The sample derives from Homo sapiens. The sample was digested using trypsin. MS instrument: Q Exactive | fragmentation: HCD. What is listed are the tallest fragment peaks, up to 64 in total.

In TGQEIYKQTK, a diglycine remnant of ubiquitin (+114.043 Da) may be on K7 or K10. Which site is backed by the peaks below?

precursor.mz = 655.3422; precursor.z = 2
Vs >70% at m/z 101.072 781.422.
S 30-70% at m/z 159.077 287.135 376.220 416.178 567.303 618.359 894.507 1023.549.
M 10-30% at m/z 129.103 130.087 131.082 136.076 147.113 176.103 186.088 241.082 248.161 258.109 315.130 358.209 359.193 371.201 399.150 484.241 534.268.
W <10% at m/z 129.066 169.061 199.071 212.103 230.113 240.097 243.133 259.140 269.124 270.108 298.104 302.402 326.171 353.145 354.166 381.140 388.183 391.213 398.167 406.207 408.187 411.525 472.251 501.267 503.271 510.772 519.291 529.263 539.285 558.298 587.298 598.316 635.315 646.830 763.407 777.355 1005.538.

Putting the modification on K7 matches y1 at 147.113, y2 at 248.161 and y3 at 376.220; putting it on K10 does not. The modification is placed on K7, which gives TGQEIYK[GG]QTK.

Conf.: 0.99
Marked peaks: Q immonium 101.07, y1-H2O 129.10, y1-NH3 130.09, a2 131.08, Y immonium 136.08, y1 147.11, b2 159.08, int GQ 186.09, int QT-H2O 212.10, int QT 230.11, int QE-H2O 240.10, int EI 243.13, y2 248.16, int QE 258.11, a3 259.14, b3-H2O 269.12, b3-NH3 270.11, b3 287.14, int GQE 315.13, y3-H2O 358.21, y3-NH3 359.19, y3 376.22, a4 388.18, y5(2+) 391.21, b4-H2O 398.17, b4-NH3 399.15, int YK[GG] 406.21, b4 416.18, int K[GG]QT 472.25, a5 501.27, y7-H2O(2+) 503.27, int IYK[GG] 519.29, b5 529.26, int YK[GG]Q 534.27, y8-H2O(2+) 567.30, y4 618.36, int YK[GG]QT 635.32, precursor-NH3(2+) 646.83, y5-H2O 763.41, y5 781.42, y6 894.51, y7-H2O 1005.54, y7 1023.55